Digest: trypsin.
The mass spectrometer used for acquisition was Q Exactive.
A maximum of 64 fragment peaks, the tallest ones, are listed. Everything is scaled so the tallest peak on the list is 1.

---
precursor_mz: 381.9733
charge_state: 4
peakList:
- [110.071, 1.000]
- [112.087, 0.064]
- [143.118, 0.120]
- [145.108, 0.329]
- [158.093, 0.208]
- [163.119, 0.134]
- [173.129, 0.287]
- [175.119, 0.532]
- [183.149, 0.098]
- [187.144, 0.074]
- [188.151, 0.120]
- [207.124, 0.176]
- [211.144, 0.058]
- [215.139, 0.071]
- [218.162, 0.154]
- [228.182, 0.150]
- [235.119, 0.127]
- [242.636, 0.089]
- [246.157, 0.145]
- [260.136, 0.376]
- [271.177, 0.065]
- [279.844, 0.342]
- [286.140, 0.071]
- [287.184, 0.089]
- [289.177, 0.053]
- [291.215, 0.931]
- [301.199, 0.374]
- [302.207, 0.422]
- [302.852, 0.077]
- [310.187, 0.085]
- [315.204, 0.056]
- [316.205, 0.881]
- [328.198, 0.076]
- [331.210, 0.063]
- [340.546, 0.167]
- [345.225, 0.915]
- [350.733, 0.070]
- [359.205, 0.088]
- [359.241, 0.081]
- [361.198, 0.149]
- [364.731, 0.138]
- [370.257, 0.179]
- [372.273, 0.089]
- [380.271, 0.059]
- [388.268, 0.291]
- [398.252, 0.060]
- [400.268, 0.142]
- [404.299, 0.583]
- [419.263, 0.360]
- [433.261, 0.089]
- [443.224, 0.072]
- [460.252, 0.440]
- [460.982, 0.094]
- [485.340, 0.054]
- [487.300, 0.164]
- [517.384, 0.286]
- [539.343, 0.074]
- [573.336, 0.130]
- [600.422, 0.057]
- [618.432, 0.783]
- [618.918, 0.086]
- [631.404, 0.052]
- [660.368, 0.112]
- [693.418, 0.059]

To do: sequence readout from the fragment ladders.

Precursor m/z = 381.9733, charge = 4+, neutral mass = 1523.864 Da.

y-ion ladder, read starting at the C-terminus, from H2O plus a proton (19.018):
y1 175.119: +156.101 = R
y3 345.225: +170.106 = a mass that would fit A + V, or G + L/I
y4 460.252: +115.027 = D
y5 573.336: +113.084 = L/I
y6 660.368: +87.032 = S
Gap from the last y ion to MH+: 864.50 = residues not identified by this step

Series: b; read from: N-terminus; start: a proton (1.007):
b1 260.136: +259.129 = D with the terminal +144.10
b2 359.205: +99.069 = V
b3 631.404: +272.199 = K(+144.10)

The complement of y 660.368 lies 234.11 from b 631.404: a mass that would fit A + Y, or F + S, or H + P

These singly charged ions give only part of the sequence: (+144.10)-DVK(+144.10)[234.11]SLD[170.106]R. Leu and Ile weigh the same, so both are written L.

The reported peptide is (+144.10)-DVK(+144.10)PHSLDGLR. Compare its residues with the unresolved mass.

234.11: PH, 234.112 by calculation
170.106: GL, 170.106 by calculation
Whole peptide: calculated 1523.866 Da, measured 1523.864.

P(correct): 99%
Fragment assignments: 110.07 = Imm-H, 345.23 = y3, 316.21 = b3^2+, 175.12 = y1, 460.25 = y4, 260.14 = b1, 145.11 = cleaved tag, 158.09 = y1-NH3, 364.73 = b4^2+, 573.34 = y5, 660.37 = y6, 433.26 = b5^2+, 359.21 = b2, 328.20 = y3-NH3, 443.22 = y4-NH3, 286.14 = internal-LDG, 271.18 = y2-NH3, 112.09 = Imm-R-NH3, 331.21 = a2, 289.18 = b5^3+, 631.40 = b3